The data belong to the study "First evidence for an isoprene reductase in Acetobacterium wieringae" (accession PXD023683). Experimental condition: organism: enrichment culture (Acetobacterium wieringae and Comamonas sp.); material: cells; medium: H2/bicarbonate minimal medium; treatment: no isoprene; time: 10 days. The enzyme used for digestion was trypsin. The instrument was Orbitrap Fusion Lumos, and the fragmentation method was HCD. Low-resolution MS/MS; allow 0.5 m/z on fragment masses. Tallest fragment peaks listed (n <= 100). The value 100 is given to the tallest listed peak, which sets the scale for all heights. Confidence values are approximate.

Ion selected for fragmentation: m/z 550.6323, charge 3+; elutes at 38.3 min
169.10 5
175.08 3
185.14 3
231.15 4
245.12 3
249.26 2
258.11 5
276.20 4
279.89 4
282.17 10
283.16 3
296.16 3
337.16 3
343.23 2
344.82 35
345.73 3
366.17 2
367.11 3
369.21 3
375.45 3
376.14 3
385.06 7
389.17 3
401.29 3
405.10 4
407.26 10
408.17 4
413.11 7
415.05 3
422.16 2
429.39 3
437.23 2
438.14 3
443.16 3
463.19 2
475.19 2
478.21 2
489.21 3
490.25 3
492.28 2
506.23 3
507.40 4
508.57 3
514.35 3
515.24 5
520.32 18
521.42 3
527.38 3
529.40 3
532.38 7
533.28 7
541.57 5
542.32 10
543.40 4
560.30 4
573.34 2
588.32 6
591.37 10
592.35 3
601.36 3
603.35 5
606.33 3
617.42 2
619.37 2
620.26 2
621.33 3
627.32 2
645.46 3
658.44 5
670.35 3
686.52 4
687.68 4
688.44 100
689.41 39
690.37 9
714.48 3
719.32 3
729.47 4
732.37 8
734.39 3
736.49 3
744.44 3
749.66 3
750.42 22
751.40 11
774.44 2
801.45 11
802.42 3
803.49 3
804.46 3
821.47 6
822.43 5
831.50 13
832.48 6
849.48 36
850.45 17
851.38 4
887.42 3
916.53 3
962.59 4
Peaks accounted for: 276.20 -> y2 +EK; 591.37 -> y5 +ALM; 688.44 -> y6 +P; 344.82 -> y6²⁺; 801.45 -> y7 +I; 621.33 -> b5; 750.42 -> b6 +E; 849.48 -> b7 +V; 962.59 -> b8 +I; 831.50 -> b7-H2O; 407.26 -> y3 or b3; 520.32 -> y4 or b4; 592.35 -> y5 13C; 689.41 -> y6 13C; 751.40 -> b6 13C; 802.42 -> y7 13C; 850.45 -> b7 13C
What it could be:
1. DKYLTEVIPALMEK, 0.99
PTMs: none
Molecular formula: C75H124N16O23S
Matched intensity: 52%
Precursor neutral mass: 1648.875 Da
Order not fixed by the main ion series: D1-T5, A10-M12, E13-K14